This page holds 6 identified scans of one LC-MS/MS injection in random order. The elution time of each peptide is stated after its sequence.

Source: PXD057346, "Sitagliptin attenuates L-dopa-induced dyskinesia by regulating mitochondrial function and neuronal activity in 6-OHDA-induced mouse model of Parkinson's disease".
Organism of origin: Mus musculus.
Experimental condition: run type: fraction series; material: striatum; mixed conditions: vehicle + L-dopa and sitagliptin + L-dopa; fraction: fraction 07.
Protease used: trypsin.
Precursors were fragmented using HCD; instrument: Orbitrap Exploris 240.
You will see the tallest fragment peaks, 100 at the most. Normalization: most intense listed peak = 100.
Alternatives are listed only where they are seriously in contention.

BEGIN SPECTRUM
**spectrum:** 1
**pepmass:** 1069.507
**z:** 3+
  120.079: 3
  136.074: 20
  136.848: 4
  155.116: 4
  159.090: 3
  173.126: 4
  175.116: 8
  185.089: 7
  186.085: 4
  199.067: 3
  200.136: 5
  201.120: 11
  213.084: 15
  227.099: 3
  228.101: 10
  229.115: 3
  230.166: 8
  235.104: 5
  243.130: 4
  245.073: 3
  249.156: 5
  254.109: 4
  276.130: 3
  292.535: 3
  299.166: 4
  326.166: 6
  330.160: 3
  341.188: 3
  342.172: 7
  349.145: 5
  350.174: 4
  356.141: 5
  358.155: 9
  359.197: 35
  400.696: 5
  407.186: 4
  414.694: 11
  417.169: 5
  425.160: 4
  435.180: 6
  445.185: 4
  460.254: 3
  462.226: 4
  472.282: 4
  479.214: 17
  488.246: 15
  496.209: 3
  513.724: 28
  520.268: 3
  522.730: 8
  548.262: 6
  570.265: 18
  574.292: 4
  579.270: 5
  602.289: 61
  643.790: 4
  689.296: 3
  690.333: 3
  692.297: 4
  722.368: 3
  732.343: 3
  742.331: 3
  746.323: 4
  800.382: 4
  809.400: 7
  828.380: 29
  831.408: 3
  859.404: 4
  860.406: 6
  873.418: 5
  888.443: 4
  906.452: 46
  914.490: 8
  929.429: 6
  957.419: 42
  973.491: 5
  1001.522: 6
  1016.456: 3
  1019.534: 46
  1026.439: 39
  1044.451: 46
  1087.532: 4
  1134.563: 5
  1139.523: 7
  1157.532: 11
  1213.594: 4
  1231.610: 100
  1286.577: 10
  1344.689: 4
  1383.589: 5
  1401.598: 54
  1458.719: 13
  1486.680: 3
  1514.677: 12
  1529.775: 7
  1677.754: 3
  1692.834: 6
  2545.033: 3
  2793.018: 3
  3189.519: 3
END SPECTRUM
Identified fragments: 136.074 Imm-Y | 173.126 SI-CO internal | 175.116 y1 | 185.089 PS internal | 186.085 AN internal | 201.120 SI internal | 213.084 PD internal | 227.099 PE internal | 229.115 DI internal | 230.166 cleaved tag | 235.104 YA internal | 243.130 IE internal | 245.073 ED internal | 299.166 ANI internal | 326.166 IPD internal | 330.160 ESI internal | 341.188 y3-H2O | 342.172 y3-NH3 | 349.145 YAN internal | 356.141 PEE internal | 358.155 IED internal | 359.197 y3 | 435.180 PSSY internal | 445.185 SIED internal | 460.254 a2 | 462.226 IYAN internal | 472.282 y4 | 488.246 b2 | 548.262 PSSYI internal | 574.292 a3 | 602.289 b3 | 722.368 y6 | 800.382 a5 | 809.400 y7 | 828.380 b5 | 888.443 y8-H2O | 906.452 y8 | 929.429 a6 | 957.419 b6 | 1001.522 y9-H2O | 1016.456 a7 | 1019.534 y9 | 1026.439 b7-H2O | 1044.451 b7 | 1134.563 y10 | 1139.523 b8-H2O | 1157.532 b8 | 1213.594 y11-H2O | 1231.610 y11 | 1286.577 b9 | 1344.689 y12 | 1383.589 b10-H2O | 1401.598 b10 | 1486.680 a11 | 1514.677 b11 | 1529.775 y14 | 1677.754 b12 | 1692.834 y15
Ranked matches:
#1 [+229.1629]-EENPEESIEDIYANIPDLPSSYIPSR | confident, 99%
tR = 112.4 min

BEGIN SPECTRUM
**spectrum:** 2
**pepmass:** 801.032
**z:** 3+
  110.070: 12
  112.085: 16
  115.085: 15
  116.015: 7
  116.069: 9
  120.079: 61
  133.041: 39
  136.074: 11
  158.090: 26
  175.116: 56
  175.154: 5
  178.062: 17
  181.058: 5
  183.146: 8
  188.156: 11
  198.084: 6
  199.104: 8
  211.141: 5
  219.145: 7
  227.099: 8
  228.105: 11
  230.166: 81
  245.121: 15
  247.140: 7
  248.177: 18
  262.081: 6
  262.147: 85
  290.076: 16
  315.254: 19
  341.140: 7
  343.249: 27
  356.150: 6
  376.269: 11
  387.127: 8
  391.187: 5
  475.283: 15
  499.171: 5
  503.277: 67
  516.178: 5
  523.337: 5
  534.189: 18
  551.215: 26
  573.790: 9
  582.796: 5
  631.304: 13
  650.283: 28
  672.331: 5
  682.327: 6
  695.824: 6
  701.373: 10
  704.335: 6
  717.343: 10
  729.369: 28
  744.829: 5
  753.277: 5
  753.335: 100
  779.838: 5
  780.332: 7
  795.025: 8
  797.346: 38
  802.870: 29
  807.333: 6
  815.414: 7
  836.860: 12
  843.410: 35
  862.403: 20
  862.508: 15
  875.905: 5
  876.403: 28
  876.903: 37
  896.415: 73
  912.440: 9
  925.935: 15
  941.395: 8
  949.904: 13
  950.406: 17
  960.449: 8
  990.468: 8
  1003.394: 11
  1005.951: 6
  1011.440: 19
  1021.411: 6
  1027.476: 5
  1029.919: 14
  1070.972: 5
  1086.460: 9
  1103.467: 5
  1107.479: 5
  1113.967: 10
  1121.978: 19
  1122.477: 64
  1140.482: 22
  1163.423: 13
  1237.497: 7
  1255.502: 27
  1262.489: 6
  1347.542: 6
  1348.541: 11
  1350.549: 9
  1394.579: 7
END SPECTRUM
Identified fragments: 112.085 Imm-R-NH3 | 120.079 Imm-F | 133.041 Imm-C(cam) | 158.090 y1-NH3 | 175.116 y1 | 199.104 PE-CO internal | 219.145 VF-CO internal | 227.099 PE internal | 230.166 cleaved tag | 245.121 y2-NH3 | 247.140 VF internal | 262.081 C[+57.0215]E-CO internal | 262.147 y2 | 290.076 C[+57.0215]E internal | 315.254 a1 | 341.140 PEN internal | 343.249 b1 | 387.127 C[+57.0215]PE internal | 391.187 y3 | 475.283 a2 | 503.277 b2 | 534.189 y4-NH3 | 551.215 y4 | 573.790 b7++ | 631.304 b8++ | 650.283 y5 | 695.824 b9++ | 701.373 a4 | 729.369 b4 | 744.829 b10-NH3++ | 753.335 b10++ | 779.838 y12++ | 795.025 parent-H2O+++ | 797.346 y6 | 802.870 b11++ | 815.414 a5 | 836.860 y13++ | 843.410 b5 | 876.403 b12++ | 876.903 b12++ M+1 | 896.415 y7 | 925.935 b13++ | 941.395 y15-NH3++ | 949.904 y15++ | 950.406 y15++ M+1 | 990.468 b6 | 1005.951 b14++ | 1011.440 y8 | 1021.411 y16-NH3++ | 1029.919 y16++ | 1122.477 y9-H2O | 1140.482 y9 | 1237.497 y10-H2O | 1255.502 y10 | 1394.579 y11-NH3
Ranked matches:
#1 [+229.1629]-LC[+57.0215]PENFRDEDVFVC[+57.0215]ESR | confident, 99%
tR = 67.6 min

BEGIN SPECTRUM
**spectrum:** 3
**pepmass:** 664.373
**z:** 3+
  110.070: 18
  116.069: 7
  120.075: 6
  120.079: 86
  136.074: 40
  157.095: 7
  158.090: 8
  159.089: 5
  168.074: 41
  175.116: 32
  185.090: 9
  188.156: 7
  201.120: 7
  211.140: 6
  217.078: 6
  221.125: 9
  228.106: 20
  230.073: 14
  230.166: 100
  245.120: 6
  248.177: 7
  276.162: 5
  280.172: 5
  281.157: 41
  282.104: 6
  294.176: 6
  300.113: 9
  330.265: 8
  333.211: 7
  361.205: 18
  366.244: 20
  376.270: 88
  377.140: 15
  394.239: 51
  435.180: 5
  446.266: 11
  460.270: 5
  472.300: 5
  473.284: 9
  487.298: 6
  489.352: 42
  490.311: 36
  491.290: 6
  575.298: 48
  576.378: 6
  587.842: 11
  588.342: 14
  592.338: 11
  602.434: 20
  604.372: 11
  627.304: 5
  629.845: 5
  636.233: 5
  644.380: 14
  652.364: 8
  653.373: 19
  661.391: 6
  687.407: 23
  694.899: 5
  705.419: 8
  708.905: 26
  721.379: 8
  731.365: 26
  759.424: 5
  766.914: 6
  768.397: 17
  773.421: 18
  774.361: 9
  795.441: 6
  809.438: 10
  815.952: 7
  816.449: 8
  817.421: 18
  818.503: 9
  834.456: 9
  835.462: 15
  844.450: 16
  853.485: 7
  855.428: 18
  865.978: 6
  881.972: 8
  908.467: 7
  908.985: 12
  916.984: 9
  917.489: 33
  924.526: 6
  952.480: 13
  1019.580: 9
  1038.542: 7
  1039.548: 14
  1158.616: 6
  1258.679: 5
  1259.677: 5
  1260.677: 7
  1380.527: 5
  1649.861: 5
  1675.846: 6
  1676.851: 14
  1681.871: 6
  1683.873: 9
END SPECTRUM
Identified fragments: 158.090 y1-NH3 | 175.116 y1 | 230.166 cleaved tag | 245.120 y2-NH3 | 333.211 a1 | 361.205 b1 | 446.266 y4 | 460.270 b2 | 575.298 b3 | 587.842 b6++ | 588.342 b6++ M+1 | 644.380 b7++ | 652.364 y9++ | 708.905 b8++ | 773.421 b9++ | 815.952 y12++ | 816.449 y12++ M+1 | 817.421 b5
Ranked matches:
#1 [+229.1629]-MVDLEK[+229.1629]LEEALSR | confident, 99%
tR = 97.5 min

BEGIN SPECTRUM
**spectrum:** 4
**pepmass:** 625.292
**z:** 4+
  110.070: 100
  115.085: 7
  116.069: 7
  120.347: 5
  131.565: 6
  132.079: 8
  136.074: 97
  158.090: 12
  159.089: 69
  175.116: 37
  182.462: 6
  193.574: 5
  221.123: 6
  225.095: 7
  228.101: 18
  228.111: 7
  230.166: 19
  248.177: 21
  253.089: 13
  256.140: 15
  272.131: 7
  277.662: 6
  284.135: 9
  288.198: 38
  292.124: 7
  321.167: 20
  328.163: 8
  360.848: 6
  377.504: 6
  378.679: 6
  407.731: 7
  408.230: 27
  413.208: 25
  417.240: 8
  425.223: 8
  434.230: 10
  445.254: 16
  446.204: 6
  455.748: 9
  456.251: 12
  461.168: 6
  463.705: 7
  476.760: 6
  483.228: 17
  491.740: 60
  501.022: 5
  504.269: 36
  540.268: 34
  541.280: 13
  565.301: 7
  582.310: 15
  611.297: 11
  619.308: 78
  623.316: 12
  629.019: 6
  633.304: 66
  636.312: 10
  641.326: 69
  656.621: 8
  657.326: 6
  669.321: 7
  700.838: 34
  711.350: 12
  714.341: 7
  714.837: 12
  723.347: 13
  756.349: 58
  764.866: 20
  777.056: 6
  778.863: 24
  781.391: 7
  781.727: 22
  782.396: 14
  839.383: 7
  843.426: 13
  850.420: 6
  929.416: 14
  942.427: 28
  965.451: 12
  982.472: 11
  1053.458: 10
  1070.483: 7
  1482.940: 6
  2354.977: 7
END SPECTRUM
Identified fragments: 110.070 Imm-H | 136.074 Imm-Y | 158.090 y1-NH3 | 159.089 Imm-W | 175.116 y1 | 225.095 HS internal | 230.166 cleaved tag | 253.089 DH internal | 256.140 PW-CO internal | 272.131 RD internal | 284.135 PW internal | 288.198 y2 | 292.124 YQ internal | 321.167 y5++ | 328.163 b6+++ | 378.679 y6++ | 417.240 y3 | 425.223 b5-H2O++ | 434.230 b5++ | 445.254 b2 | 483.228 b6-NH3++ | 491.740 b6++ | 504.269 y4 | 540.268 b7++ | 582.310 b3 | 623.316 y5-H2O | 633.304 b8++ | 641.326 y5 | 711.350 b4 | 714.837 b9++ | 756.349 y6 | 778.863 b10++ | 850.420 b5-NH3 | 929.416 b12++ | 942.427 y7 | 965.451 b6-NH3 | 982.472 b6 | 1053.458 y8-NH3 | 1070.483 y8
Ranked matches:
#1 [+229.1629]-SQHERDPWYQWDHSELR | confident, 99%
tR = 43.4 min

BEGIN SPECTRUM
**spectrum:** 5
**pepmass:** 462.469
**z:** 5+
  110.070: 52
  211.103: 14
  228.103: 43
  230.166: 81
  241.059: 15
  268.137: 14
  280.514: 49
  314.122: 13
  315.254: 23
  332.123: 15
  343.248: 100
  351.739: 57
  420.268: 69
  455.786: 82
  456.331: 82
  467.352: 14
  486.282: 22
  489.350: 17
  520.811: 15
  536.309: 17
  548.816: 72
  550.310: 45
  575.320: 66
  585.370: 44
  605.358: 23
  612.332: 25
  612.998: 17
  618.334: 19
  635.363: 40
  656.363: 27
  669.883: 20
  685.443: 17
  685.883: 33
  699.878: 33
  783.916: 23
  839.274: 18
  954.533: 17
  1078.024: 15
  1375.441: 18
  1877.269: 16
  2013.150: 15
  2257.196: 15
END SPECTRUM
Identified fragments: 110.070 Imm-H | 230.166 cleaved tag | 280.514 y5+++ | 315.254 a1 | 343.248 b1 | 351.739 y4++ | 420.268 y5++ | 455.786 y6++ | 456.331 b2 | 486.282 b6++ | 489.350 y2 | 548.816 y8++ | 550.310 b7++ | 575.320 y13+++ | 585.370 b3 | 605.358 y9++ | 618.334 y14+++ | 635.363 b9++ | 685.443 y4-NH3 | 699.878 b10++ | 954.533 b6-NH3
Ranked matches:
#1 [+229.1629]-LLETERQLGEAHGRLK[+229.1629] | confident, 99%
tR = 43.8 min

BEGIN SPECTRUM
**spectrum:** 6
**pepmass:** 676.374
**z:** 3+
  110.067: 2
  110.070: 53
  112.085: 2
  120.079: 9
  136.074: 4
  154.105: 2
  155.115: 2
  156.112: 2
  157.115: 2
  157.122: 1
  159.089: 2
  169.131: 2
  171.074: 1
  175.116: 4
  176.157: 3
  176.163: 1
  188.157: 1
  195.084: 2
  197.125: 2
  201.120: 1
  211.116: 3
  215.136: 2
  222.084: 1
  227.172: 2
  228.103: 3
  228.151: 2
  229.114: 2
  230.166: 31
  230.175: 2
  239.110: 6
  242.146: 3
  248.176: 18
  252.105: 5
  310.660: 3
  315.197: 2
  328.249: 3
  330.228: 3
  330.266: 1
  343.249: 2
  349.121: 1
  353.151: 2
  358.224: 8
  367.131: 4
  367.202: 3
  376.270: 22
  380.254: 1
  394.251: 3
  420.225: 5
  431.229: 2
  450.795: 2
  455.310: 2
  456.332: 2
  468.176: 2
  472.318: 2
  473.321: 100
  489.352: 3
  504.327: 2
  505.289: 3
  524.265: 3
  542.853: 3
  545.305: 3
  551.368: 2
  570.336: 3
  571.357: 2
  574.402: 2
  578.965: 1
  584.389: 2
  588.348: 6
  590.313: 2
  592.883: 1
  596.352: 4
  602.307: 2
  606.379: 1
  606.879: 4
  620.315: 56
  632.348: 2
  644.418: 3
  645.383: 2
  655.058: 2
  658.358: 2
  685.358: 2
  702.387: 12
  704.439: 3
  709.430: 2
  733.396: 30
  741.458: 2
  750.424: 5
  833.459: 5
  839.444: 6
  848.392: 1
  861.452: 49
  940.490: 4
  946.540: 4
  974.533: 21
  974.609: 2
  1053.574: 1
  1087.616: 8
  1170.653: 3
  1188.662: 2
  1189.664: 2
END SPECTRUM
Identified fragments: 110.070 Imm-H | 120.079 Imm-F | 197.125 LT-H2O internal | 201.120 DI-CO internal | 211.116 TH-CO internal | 215.136 LT internal | 227.172 LL internal | 229.114 DI internal | 230.166 cleaved tag | 239.110 TH internal | 242.146 IQ internal | 252.105 HN internal | 330.228 a1 | 353.151 THN internal | 358.224 b1 | 367.131 HND internal | 376.270 y1 | 420.225 y5++ | 455.310 y2-H2O | 468.176 THND internal | 473.321 y2 | 505.289 b2 | 570.336 y3-H2O | 588.348 y3 | 602.307 b3-H2O | 620.315 b3 | 685.358 y4-NH3 | 702.387 y4 | 733.396 b4 | 833.459 a5 | 839.444 y5 | 861.452 b5 | 940.490 y6 | 946.540 a6 | 974.533 b6 | 1053.574 y7 | 1087.616 b7 | 1170.653 b8-H2O | 1188.662 b8 | 1189.664 b8 M+1
Ranked matches:
#1 [+229.1629]-QFDIQLLTHNDPK[+229.1629] | confident, 99%
tR = 70.9 min